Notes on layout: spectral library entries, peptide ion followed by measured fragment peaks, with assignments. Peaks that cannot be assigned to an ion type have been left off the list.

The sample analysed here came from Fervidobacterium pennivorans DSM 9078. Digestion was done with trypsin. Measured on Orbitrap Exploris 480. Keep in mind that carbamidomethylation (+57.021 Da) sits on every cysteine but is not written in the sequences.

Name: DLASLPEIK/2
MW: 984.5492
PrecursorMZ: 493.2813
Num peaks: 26
129.102 45 y1-H2O
130.086 20 y1-NH3
147.113 49 y1
157.133 11 internal LA-CO
159.076 16 internal AS
185.128 11 internal LA
199.108 27 internal PE-CO
201.123 999 a2
227.103 146 internal PE
229.118 303 b2
242.186 14 y2-H2O
260.197 114 y2
300.155 38 b3
340.186 86 internal LPE
369.175 24 b4-H2O
371.229 12 y3-H2O
387.186 12 b4
389.239 14 y3
427.217 17 internal SLPE
468.284 13 y4-H2O
486.292 358 y4
599.376 59 y5
668.404 33 y6-H2O
686.408 143 y6
739.433 24 y7-H2O
757.444 282 y7
Reliability: 99%

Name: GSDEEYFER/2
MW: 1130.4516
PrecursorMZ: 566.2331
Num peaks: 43
120.081 221 imm(F)
127.050 273 b2-H2O
136.076 357 imm(Y)
145.061 303 b2
158.092 81 y1-NH3
175.071 61 internal SD-CO
175.119 712 y1
185.055 142 internal SD-H2O
203.066 120 internal SD
217.082 211 internal DE-CO
227.066 23 internal DE-H2O
241.082 60 internal EE-H2O
242.077 401 b3-H2O
245.077 328 internal DE
249.124 28 internal FE-CO
259.092 72 internal EE
260.086 139 b3
265.118 22 internal EY-CO
277.119 36 internal FE
283.144 49 internal YF-CO
286.150 30 y2-H2O
287.134 72 y2-NH3
293.113 29 internal EY
304.161 315 y2
311.138 22 internal YF
314.098 48 internal SDE-H2O
332.108 40 internal SDE
356.109 47 internal DEE-H2O
361.136 31 a4
371.120 95 b4-H2O
374.119 97 internal DEE
389.130 46 b4
434.202 68 y3-NH3
451.229 543 y3
500.158 30 b5-H2O
597.263 52 y4-NH3
614.292 999 y4
725.324 155 y5-H2O
743.334 873 y5
854.367 184 y6-H2O
872.377 513 y6
969.390 56 y7-H2O
987.404 488 y7
Reliability: 99%

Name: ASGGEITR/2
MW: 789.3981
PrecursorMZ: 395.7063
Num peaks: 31
127.050 20 internal SG-H2O
131.082 462 a2
141.066 82 b2-H2O
145.061 119 internal SG
159.077 314 b2
175.119 158 y1
184.072 12 internal SGG-H2O
187.071 41 internal GE
197.129 12 internal IT-H2O
198.088 74 b3-H2O
202.082 37 internal SGG
215.139 17 internal IT
216.099 12 b3
244.093 67 internal GGE
259.140 61 y2-NH3
276.167 123 y2
288.162 10 y5^2
331.126 31 internal SGGE
360.189 36 y7^2
372.225 19 y3-NH3
386.701 12 parent-H2O^2
389.251 254 y3
500.284 28 y4-H2O
518.294 102 y4
557.301 17 y5-H2O
575.315 257 y5
614.326 24 y6-H2O
615.316 29 y6-NH3
632.336 999 y6
701.358 61 y7-H2O
719.368 386 y7
Reliability: 99%